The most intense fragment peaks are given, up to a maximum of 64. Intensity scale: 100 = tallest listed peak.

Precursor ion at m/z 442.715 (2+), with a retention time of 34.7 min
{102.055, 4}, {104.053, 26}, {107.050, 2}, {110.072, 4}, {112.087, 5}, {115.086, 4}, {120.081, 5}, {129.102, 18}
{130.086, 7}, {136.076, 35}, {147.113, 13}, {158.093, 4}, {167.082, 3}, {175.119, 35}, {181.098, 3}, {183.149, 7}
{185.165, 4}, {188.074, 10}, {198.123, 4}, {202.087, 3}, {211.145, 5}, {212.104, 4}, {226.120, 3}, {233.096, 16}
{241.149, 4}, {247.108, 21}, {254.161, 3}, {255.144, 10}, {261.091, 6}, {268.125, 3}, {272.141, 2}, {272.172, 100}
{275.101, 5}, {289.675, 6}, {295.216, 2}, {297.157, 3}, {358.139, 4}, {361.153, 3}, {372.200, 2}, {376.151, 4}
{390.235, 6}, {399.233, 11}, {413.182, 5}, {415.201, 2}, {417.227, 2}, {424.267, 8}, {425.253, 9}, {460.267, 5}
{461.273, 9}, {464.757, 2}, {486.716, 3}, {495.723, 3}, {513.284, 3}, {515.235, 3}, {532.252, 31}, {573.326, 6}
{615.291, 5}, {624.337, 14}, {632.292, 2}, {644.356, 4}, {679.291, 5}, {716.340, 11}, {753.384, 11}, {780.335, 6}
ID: MEYAGSVK - 99%
Modified residues: none | Elemental formula: C38H61N9O13S | Monoisotopic mass: 883.4110 Da | Share of listed intensity explained: 29% | Backbone bonds with an ion: 5 of 7 | Residues whose order the peaks leave open: G5-V7
Peak annotations: y1 147.113, y4 390.235, y5 461.273, y6 624.337, y7 753.384, b2 261.091, y1-H2O 129.102, y1-NH3 130.086, a2 233.096, E immonium 102.055, M immonium 104.053, Y immonium 136.076

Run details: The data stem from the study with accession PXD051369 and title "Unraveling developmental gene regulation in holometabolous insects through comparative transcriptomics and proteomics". The sample was obtained from Bombyx mori. The sample: material: whole animal; time: pupa, day 3 post-pupation; stage: pupa. Proteins were cut into peptides with trypsin. Fragmentation by HCD; spectra measured on Orbitrap Exploris 480.